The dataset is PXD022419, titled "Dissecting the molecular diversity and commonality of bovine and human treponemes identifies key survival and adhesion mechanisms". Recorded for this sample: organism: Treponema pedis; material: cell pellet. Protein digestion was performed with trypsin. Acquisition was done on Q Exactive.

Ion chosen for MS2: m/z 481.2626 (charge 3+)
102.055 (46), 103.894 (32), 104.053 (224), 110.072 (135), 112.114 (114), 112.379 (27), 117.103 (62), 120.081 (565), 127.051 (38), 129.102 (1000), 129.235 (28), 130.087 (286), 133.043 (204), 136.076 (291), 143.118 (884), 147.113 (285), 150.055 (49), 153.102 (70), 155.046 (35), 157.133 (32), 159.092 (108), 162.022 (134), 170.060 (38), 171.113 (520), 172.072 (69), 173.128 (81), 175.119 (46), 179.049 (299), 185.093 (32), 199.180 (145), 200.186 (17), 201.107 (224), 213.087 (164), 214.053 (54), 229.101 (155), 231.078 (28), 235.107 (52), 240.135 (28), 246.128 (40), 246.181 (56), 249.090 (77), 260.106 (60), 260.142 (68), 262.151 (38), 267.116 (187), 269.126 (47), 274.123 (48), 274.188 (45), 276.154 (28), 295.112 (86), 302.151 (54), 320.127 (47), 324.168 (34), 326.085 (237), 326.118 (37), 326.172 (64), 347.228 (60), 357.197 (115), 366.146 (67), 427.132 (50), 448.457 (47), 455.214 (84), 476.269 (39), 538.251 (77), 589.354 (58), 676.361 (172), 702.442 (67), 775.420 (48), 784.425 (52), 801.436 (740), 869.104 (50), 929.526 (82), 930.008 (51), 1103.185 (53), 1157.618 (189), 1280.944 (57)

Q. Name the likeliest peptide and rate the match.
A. IGNPMKPDIETVK
P(correct): 99%

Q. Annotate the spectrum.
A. immonium E 102.055; immonium M 104.053; y1-18 129.102; y1-17 130.087; a2 143.118; y1 147.113; b2-18 153.102; b2 171.113; y2 246.181; internal GNP 269.126; internal PDI 326.172; y3 347.228; internal PMK 357.197; internal PDIE 455.214; y4 476.269; y5 589.354; y7 801.436; y8 929.526; y10 1157.618